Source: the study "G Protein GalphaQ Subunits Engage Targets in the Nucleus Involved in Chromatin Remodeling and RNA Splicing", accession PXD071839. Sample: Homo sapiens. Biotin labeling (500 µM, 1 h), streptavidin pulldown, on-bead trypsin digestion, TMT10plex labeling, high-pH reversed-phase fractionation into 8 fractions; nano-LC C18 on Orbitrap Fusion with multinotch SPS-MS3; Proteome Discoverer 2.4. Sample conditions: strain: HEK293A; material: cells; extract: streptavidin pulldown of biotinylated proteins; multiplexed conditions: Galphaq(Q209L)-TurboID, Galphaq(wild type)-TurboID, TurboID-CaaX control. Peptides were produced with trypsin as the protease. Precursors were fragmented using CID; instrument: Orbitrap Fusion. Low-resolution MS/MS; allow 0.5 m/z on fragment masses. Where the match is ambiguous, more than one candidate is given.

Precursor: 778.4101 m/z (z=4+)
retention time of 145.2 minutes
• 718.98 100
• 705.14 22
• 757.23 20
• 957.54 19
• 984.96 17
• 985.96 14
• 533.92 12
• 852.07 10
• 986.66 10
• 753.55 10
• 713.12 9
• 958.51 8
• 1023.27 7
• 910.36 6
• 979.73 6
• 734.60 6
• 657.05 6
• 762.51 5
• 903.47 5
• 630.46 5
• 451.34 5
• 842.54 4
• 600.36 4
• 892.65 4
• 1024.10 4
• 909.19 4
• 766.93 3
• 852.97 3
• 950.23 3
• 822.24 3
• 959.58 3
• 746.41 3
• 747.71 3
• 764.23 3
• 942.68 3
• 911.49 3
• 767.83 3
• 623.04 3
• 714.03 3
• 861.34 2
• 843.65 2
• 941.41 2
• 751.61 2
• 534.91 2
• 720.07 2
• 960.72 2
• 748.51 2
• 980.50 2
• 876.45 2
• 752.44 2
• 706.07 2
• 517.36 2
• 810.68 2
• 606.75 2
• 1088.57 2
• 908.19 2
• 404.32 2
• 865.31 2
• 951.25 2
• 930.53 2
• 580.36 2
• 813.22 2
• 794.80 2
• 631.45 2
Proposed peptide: [+304.2071]-VILPDDVRDFIDNLDRPPGSSYFR - 99%
Modifications: a TMTpro tag on the N-terminus; Chemical formula: C134[13C]7H217N35[15N]2O42; Matched intensity: 59%; Backbone bonds with an ion: 8 of 23; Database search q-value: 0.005; Organism: Homo sapiens; Order not fixed by the main ion series: V1-L3, P4-D5, V7-I11, L14-D15, P17-R24
Assigned peaks: 718.98: y18³⁺ | 705.14: y12²⁺ | 757.23: y19³⁺ | 957.54: b6 | 533.92: y9²⁺ | 852.07: b12²⁺ | 753.55: y13-H2O²⁺ | 958.51: b6 13C | 1023.27: b15²⁺ | 910.36: y8 | 762.51: y13²⁺ | 630.46: b3 | 842.54: b5 | 909.19: b13²⁺ | 911.49: y8 13C | 843.65: b5 13C | 631.45: b3 13C